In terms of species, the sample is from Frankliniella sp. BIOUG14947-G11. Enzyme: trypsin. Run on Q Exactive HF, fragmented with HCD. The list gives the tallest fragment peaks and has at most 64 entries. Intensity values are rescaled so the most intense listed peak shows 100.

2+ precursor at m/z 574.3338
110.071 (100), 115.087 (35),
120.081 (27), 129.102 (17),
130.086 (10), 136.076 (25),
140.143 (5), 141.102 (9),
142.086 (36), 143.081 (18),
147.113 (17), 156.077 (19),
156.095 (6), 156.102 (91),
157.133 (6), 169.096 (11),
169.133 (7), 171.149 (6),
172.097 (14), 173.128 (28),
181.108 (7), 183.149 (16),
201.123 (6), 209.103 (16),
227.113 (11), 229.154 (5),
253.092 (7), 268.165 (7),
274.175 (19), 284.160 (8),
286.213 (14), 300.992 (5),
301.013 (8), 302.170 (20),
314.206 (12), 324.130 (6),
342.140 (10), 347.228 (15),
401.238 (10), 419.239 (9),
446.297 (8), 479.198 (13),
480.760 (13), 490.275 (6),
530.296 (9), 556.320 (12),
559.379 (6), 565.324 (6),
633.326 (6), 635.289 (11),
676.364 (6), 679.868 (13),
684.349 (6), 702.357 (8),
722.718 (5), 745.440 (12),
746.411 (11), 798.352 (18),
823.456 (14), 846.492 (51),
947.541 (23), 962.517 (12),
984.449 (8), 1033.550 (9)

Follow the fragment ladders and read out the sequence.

With m/z 574.3338 and charge 2+, the precursor has a neutral mass of 1146.653 Da.

With water plus a proton (19.018) as the starting point, the y ladder from the C-terminus reads:
y1 147.113: +128.095 = K
y3 347.228: +200.115 = perhaps L/I + S, or T + V (order unknown)
y4 446.297: +99.069 = V
y5 559.379: +113.082 = L/I
y(n) 745.440: +186.061 = perhaps W, or A + D, or E + G (order unknown)
y(n) 846.492: +101.052 = T
y(n) 947.541: +101.049 = T
Beyond the last y ion, up to the whole peptide (MH+): 200.12 = perhaps L/I + S, or T + V (order unknown)

Result: [200.12]TT[186.061]LV[200.115]K, incomplete where a mass is shown. Each L may be isoleucine.

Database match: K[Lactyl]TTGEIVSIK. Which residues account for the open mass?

200.12: K[Lactyl], 200.116 by calculation
186.061: GE, 186.064 by calculation
200.115: SI, 200.116 by calculation
The peptide's calculated mass is 1146.650 Da.

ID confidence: good, 90%
Fragment annotation: y(1) at 147.113 | y(3) at 347.228 | y(4) at 446.297 | y(5) at 559.379 | y(7) at 745.440 | y(8) at 846.492 | y(9) at 947.541 | b(2) at 302.170 | y(1)-H2O at 129.102 | y(1)-NH3 at 130.086 | b(2)-H2O at 284.160 | b(6)-H2O at 684.349 | a(1) at 173.128 | a(2) at 274.175 | p-H2O++ at 565.324